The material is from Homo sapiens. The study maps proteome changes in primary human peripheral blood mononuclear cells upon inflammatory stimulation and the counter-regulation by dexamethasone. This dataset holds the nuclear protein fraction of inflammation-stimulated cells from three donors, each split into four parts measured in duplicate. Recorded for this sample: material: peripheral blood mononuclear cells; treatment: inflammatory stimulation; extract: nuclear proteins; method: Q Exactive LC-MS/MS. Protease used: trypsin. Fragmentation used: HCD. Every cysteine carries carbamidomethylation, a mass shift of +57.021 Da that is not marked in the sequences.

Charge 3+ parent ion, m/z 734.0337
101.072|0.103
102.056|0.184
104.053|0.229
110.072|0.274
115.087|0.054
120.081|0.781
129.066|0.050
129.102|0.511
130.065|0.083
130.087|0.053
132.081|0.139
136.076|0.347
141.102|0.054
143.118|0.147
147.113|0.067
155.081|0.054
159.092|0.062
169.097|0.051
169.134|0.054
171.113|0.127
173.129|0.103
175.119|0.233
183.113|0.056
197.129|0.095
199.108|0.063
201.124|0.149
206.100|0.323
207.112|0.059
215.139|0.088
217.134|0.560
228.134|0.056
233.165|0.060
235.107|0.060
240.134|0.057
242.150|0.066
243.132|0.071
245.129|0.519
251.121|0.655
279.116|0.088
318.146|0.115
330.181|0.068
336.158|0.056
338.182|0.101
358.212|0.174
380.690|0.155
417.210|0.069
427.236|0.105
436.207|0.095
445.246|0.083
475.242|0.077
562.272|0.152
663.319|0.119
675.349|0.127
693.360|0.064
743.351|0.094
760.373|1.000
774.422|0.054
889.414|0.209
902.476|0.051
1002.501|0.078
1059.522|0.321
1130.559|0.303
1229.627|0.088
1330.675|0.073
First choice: MFPFLSFTVAGLEPTSHYR (prob. 99%)
Formula: C104H150N24O27S
Precursor error: -1.4 ppm
Intensity explained: 79%
Observed mass: 2199.079 Da
Residues whose order the peaks leave open: M1-F2, P3-F7
Assigned peaks:
m/z 101.07: internal AG-CO
m/z 102.06: imm E
m/z 104.05: imm M
m/z 110.07: imm H
m/z 120.08: imm F
m/z 129.07: internal AG
m/z 136.08: imm Y
m/z 143.12: internal VA-CO
m/z 171.11: internal VA
m/z 173.13: internal LS-CO
m/z 175.12: y1
m/z 183.11: internal LS-H2O
m/z 199.11: internal PT
m/z 201.12: internal LS
m/z 207.11: internal SF-CO
m/z 215.14: internal LE-CO
m/z 217.13: internal FP-CO
m/z 228.13: internal VAG
m/z 235.11: internal SF
m/z 242.15: internal AGL
m/z 243.13: internal LE
m/z 245.13: internal FP
m/z 251.12: a2
m/z 279.12: b2
m/z 318.15: internal SFT-H2O
m/z 336.16: internal SFT
m/z 338.18: y2
m/z 358.21: internal PFL
m/z 380.69: y6++
m/z 436.21: y7-H2O++
m/z 445.25: internal PFLS
m/z 475.24: y3
m/z 562.27: y4
m/z 663.32: y5
m/z 693.36: internal PFLSFT
m/z 743.35: y6-NH3
m/z 760.37: y6
m/z 889.41: y7
m/z 1002.50: y8
m/z 1059.52: y9
m/z 1130.56: y10
m/z 1229.63: y11
m/z 1330.68: y12